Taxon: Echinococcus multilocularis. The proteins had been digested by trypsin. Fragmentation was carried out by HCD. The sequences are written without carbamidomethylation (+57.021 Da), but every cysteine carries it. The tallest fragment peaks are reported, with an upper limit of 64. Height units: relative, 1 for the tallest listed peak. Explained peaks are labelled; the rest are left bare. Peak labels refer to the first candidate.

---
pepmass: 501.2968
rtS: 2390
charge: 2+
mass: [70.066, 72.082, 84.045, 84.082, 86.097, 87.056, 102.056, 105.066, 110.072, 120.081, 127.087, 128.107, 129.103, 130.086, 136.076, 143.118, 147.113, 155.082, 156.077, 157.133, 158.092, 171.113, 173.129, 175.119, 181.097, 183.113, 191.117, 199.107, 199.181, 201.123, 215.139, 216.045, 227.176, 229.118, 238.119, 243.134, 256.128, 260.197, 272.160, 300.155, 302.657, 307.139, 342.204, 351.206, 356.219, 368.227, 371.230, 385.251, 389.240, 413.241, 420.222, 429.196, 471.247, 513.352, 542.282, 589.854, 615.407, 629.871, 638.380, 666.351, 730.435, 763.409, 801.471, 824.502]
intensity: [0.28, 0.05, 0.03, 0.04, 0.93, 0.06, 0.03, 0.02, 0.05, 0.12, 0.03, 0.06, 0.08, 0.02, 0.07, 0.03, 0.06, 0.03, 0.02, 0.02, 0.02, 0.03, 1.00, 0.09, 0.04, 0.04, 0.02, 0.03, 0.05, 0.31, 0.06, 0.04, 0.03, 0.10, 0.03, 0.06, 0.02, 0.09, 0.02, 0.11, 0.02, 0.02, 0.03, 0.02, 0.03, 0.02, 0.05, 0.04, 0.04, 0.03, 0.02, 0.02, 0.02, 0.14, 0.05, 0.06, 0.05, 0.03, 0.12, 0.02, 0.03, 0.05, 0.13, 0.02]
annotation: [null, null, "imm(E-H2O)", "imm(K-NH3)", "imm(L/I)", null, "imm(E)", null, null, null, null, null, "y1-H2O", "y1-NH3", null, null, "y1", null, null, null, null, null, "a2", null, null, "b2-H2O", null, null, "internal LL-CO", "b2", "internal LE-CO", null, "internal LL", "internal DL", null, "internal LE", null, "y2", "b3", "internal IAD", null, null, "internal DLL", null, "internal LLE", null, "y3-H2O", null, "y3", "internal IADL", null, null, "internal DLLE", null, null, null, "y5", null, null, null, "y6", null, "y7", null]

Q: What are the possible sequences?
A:
- SIADLLELK [99%]

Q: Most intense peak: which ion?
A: m/z 173.129: a2, the first 2 residues (SI), charge 1+, minus CO.

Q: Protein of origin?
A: UbxPUB domain containing protein (EmuJ_000221200, A0A087W1E0), residues 219 to 227.